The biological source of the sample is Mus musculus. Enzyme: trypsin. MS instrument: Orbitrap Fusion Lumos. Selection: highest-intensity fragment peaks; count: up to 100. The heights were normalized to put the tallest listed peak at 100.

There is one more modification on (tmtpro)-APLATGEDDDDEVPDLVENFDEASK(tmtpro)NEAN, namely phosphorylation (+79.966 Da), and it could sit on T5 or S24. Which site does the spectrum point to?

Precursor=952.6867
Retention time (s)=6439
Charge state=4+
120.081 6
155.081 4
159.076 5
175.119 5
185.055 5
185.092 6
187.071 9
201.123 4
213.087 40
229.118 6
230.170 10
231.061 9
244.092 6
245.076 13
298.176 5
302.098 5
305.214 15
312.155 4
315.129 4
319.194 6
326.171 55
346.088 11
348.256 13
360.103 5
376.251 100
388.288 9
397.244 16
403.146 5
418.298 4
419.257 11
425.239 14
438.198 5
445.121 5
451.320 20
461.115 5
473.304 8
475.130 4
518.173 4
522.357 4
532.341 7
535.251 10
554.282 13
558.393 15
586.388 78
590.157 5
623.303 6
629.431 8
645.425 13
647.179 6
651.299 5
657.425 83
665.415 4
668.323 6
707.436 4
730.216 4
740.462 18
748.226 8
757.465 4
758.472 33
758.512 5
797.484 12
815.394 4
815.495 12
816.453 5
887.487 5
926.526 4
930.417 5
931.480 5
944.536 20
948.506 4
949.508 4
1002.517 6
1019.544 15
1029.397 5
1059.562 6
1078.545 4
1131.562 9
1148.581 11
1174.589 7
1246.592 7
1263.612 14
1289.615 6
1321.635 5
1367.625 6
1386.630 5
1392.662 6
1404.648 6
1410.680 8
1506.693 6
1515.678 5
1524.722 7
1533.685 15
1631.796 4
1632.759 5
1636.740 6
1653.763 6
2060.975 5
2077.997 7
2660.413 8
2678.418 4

S24, not T5, is consistent with b5 at 758.472, b7 at 944.536 and b12 at 1533.685. S24 is the modified position, so the peptide reads (tmtpro)-APLATGEDDDDEVPDLVENFDEAS(ph)K(tmtpro)NEAN.

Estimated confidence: 98%
Explained peaks: immonium F 120.081, TG internal 159.076, PD-CO internal 185.092, y2-NH3 187.071, EV-CO internal 201.123, PD internal 213.087, EV internal 229.118, DD internal 231.061, EN internal 244.092, ED internal 245.076, GED internal 302.098, cleaved tag 305.214, VPD internal 312.155, y3-H2O 315.129, EVP internal 326.171, DDD internal 346.088, a1 348.256, EDD internal 360.103, b1 376.251, TGED internal 403.146, VPDL internal 425.239, DDDD internal 461.115, b2 473.304, EDDD internal 475.130, PDLVE internal 554.282, a3 558.393, b3 586.388, a4 629.431, b4 657.425, PDLVEN internal 668.323, b5-H2O 740.462, b5 758.472, b6-H2O 797.484, b6 815.495, b7-H2O 926.526, b7 944.536, y6-H3PO4 948.506, y6-H3PO4 M+1 949.508, y7-H3PO4 1019.544, b8 1059.562, y8-H3PO4 1148.581, b9 1174.589, y9-H3PO4 1263.612, b10 1289.615, b11-H2O 1386.630, b11 1404.648, y10-H3PO4 1410.680, b12-H2O 1515.678, y11-H3PO4 1524.722, b12 1533.685, b13 1632.759, y12-H3PO4 1653.763, y16-H3PO4 2077.997